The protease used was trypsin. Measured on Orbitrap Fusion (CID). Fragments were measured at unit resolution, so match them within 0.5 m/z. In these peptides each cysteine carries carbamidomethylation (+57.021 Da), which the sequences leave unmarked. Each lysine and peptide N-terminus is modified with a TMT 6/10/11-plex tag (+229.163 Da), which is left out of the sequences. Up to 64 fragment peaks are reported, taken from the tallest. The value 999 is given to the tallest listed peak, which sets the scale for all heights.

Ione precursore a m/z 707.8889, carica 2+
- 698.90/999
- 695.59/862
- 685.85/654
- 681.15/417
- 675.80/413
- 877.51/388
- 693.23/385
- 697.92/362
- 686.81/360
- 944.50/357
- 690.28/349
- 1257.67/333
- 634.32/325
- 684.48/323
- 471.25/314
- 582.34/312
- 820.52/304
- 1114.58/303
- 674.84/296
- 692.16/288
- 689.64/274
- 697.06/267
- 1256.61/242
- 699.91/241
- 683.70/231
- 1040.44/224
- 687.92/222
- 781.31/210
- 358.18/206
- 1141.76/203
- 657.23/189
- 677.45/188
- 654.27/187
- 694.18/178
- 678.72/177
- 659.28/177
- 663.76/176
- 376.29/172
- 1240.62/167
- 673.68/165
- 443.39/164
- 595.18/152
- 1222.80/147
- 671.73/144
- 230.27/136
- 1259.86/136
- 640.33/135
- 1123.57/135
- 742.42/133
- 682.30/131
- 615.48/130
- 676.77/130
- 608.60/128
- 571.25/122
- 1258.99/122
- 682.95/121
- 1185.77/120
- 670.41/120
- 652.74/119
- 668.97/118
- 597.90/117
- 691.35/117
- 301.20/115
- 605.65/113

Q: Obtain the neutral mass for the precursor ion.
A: Using (m/z − 1.00728) × 2, the mass is 1413.763 Da.

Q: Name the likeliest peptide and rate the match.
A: AGLYWGYTVR, probability 99%

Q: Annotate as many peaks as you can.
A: 781.31 y_6; 944.50 y_7 +Y; 1114.58 y_9 +GL; 301.20 b_1 +A; 471.25 b_3 +GL; 634.32 b_4 +Y; 820.52 b_5 +W; 877.51 b_6 +G; 1240.62 b_9 +YTV; 1123.57 b_8-H2O; 443.39 a_3; 358.18 b_2 or y_3-NH3; 1040.44 b_7 or y_8-NH3; 698.90 precursor-H2O^2+

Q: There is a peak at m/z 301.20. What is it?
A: mz=301.20; ion=b_1; description=the first residue (A), charge 1+